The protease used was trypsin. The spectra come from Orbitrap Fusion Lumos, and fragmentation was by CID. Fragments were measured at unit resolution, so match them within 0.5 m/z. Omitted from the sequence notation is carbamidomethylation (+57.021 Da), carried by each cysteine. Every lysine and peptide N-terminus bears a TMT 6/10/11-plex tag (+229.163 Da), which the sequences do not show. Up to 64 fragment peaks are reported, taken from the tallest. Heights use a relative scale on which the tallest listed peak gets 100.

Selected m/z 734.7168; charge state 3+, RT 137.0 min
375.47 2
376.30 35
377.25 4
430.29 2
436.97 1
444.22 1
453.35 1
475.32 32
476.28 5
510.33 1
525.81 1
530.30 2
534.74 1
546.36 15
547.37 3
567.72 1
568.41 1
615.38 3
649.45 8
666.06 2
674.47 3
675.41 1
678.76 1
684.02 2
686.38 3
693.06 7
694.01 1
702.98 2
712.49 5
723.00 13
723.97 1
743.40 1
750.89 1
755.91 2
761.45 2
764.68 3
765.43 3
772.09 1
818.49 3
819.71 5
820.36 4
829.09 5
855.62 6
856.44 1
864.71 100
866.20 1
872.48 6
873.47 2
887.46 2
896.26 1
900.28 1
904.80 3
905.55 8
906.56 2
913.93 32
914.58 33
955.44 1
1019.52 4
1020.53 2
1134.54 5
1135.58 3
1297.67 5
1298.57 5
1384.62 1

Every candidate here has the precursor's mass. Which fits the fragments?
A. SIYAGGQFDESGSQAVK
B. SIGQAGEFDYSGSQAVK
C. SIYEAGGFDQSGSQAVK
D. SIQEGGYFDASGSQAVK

B
Count of matched b and y ions: 13 for A, 19 for B, 11 for C and 11 for D.

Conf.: 99%
Matched peaks:
ion	m/z
y1	376.30
y1+i	377.25
y2	475.32
y2+i	476.28
y3	546.36
y3+i	547.37
b4	615.38
b10^2	649.45
y4	674.47
y4+i	675.41
b11-18^2	684.02
b5	686.38
b11^2	693.06
b12-18^2	712.49
y5	761.45
y6	818.49
b14^2	829.09
b15^2	864.71
b7	872.48
b7+i	873.47
y7	905.55
y7+i	906.56
b16^2	913.93
b8	1019.52
b8+i	1020.53
b9	1134.54
b9+i	1135.58
b10	1297.67
b11	1384.62